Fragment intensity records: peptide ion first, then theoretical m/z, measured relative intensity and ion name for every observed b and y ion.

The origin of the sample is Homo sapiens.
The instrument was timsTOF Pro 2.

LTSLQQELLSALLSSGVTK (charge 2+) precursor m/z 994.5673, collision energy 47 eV
	415.26 (75) [b4]
	491.28 (36) [y5]
	543.31 (40) [b5]
	578.31 (65) [y6]
	671.37 (100) [b6]
	691.40 (50) [y7]
	800.41 (6) [b7]
	804.48 (30) [y8]
	875.52 (51) [y9]
	913.50 (50) [b8]
	962.55 (58) [y10]
	1026.58 (35) [b9]
	1075.64 (74) [y11]
	1188.72 (33) [y12]
	1317.76 (30) [y13]
	1445.82 (32) [y14]
	1573.88 (19) [y15]

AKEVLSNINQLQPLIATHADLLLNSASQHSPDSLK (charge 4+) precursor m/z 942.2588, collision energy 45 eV
	329.18 (44) [b3]
	347.23 (27) [y3]
	428.25 (97) [b4]
	535.27 (56) [y10^2]
	541.33 (37) [b5]
	549.30 (37) [b10^2]
	559.31 (39) [y5]
	578.78 (44) [y11^2]
	605.84 (80) [b11^2]
	628.37 (16) [b6]
	646.34 (32) [y6]
	669.87 (73) [b12^2]
	692.35 (65) [y13^2]
	742.41 (36) [b7]
	774.94 (48) [b14^2]
	783.40 (27) [y7]
	855.49 (46) [b8]
	898.46 (54) [y17^2]
	911.46 (58) [y8]
	966.99 (73) [y18^2]
	998.49 (39) [y9]
	1017.52 (70) [y19^2]
	1053.03 (44) [y20^2]
	1097.59 (27) [b10]
	1109.58 (43) [y21^2]
	1135.63 (61) [b21^2]
	1166.12 (30) [y22^2]
	1192.17 (26) [b22^2]
	1210.68 (42) [b11]
	1214.65 (100) [y23^2]
	1270.60 (41) [y12]
	1278.67 (48) [y24^2]
	1349.25 (5) [b25^2]

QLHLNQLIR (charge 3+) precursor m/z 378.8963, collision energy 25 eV
	288.20 (82) [y2]
	379.21 (32) [b3]
	401.29 (93) [y3]
	447.27 (55) [y7^2]
	492.29 (45) [b4]
	529.35 (44) [y4]
	606.34 (64) [b5]
	643.39 (67) [y5]
	734.39 (22) [b6]
	756.47 (100) [y6]
	893.53 (24) [y7]

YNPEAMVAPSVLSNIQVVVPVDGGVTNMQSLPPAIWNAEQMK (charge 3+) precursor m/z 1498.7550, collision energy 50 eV
	642.82 (100) [y11^2]
	706.29 (51) [b6]
	805.35 (70) [b7]
	872.43 (93) [y15^2]
	876.39 (71) [b8]
	973.44 (40) [b9]
	1058.02 (53) [y19^2]
	1242.11 (8) [y23^2]
	1284.64 (21) [y11]

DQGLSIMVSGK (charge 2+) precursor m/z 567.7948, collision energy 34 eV
	244.09 (27) [b2]
	291.17 (36) [y3]
	301.11 (36) [b3]
	390.23 (10) [y4]
	414.20 (27) [b4]
	501.23 (33) [b5]
	521.28 (64) [y5]
	634.36 (36) [y6]
	721.39 (100) [y7]
	834.48 (28) [y8]
	891.50 (98) [y9]

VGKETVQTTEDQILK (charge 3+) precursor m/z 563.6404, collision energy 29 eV
	285.19 (35) [b3]
	371.71 (56) [b7^2]
	423.73 (100) [y7^2]
	501.34 (34) [y4]
	515.28 (47) [b5]
	538.29 (36) [y9^2]
	614.35 (55) [b6]
	616.37 (51) [y5]
	658.82 (9) [b12^2]
	715.36 (50) [b13^2]
	742.41 (31) [b7]
	745.41 (54) [y6]
	795.42 (38) [y14^2]
	843.46 (29) [b8]
	846.46 (23) [y7]
	947.50 (28) [y8]
	1073.55 (5) [b10]
	1075.56 (11) [y9]
	1275.68 (33) [y11]
	1429.72 (10) [b13]

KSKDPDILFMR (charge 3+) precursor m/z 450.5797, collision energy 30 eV
	336.17 (40) [b6^2]
	344.23 (3) [b3]
	453.23 (40) [y3]
	459.26 (37) [b4]
	556.31 (22) [b5]
	566.31 (100) [y4]
	671.34 (37) [b6]
	679.40 (22) [y5]
	784.42 (25) [b7]
	794.42 (21) [y6]
	891.48 (49) [y7]